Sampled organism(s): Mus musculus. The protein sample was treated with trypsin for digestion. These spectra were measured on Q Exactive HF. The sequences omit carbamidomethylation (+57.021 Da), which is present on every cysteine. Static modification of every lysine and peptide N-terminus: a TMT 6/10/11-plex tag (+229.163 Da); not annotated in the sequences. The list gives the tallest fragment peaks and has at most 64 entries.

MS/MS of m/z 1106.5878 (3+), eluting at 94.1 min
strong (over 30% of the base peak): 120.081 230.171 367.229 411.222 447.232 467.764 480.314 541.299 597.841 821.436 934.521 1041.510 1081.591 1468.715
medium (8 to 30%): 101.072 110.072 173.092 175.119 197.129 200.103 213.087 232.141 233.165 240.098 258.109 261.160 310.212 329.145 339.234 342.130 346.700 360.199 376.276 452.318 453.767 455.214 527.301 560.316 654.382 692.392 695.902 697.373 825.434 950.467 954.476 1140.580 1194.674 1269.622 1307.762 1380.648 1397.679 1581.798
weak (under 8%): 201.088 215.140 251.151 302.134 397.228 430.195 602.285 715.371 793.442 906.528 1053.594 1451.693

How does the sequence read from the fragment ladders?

The precursor sits at m/z 1106.5878 with charge 3+, so the neutral mass is 3316.742 Da.

The y series goes from the C-terminus, and its starting value is water plus a proton (19.018):
y1 175.119: +156.101 = R
y2 232.141: +57.022 = G
y3 360.199: +128.058 = Q
y4 447.232: +87.033 = S
y5 560.316: +113.084 = L/I
y6 697.373: +137.057 = H
y7 825.434: +128.061 = Q
y8 954.476: +129.042 = E
y9 1041.510: +87.034 = S
y10 1140.580: +99.070 = V
y11 1269.622: +129.042 = E
y12 1397.679: +128.057 = Q
y13 1468.715: +71.036 = A
y14 1581.798: +113.083 = L/I
Step from the last y ion to MH+: 1735.95 = residues left unassigned

From the N-terminus, the b series, with one proton (1.007) as its origin:
b1 367.229: +366.222 = H with the terminal +229.16
b2 480.314: +113.085 = L/I
b4 692.392: +212.078 = a gap consistent with D + P
b5 821.436: +129.044 = E
b6 934.521: +113.085 = L/I
b7 1081.591: +147.070 = F
b8 1194.674: +113.083 = L/I
b9 1307.762: +113.088 = L/I

Between the cleavages of b 1307.762 and y 1581.798, by the precursor mass: 429.20 = residues left unassigned

Together the steps give HL[gap 212.078]ELFLL[gap 429.20]LAQEVSEQHLSQGR, with each open stretch written as its mass. Each L may be isoleucine.

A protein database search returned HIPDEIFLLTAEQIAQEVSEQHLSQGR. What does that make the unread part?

- PD: calculated 212.080, observed 212.078
- TAEQ: calculated 429.186, observed 429.20
Total: 3316.725 Da calculated, 3316.742 Da from the precursor.

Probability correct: 0.99
Ion assignments:
ion	m/z
Q immonium	101.072
H immonium	110.072
F immonium	120.081
internal-TA	173.092
y1+	175.119
internal-LT-H2O	197.129
internal-AQ	200.103
internal-AE	201.088
internal-PD	213.087
internal-LT	215.140
whole tag	230.171
y2+	232.141
internal-IF-CO	233.165
internal-EQ-H2O	240.098
internal-HL	251.151
internal-EQ	258.109
internal-IF	261.160
internal-TAE	302.134
internal-AEQ	329.145
a1+	339.234
internal-PDE	342.130
b4++	346.700
y3+	360.199
b1+	367.229
b5++	411.222
internal-TAEQ	430.195
y4+	447.232
a2+	452.318
internal-IPDE	455.214
b6++	467.764
b2+	480.314
b7++	541.299
y5+	560.316
b8++	597.841
internal-PDEIF	602.285
b9++	654.382
b4+	692.392
b10-H2O++	695.902
y6+	697.373
internal-PDEIFL	715.371
a5+	793.442
b5+	821.436
y7+	825.434
a6+	906.528
b6+	934.521
y8+	954.476
y9+	1041.510
a7+	1053.594
b7+	1081.591
y10+	1140.580
b8+	1194.674
y11+	1269.622
b9+	1307.762
y12-NH3+	1380.648
y12+	1397.679
y13-NH3+	1451.693
y13+	1468.715
y14+	1581.798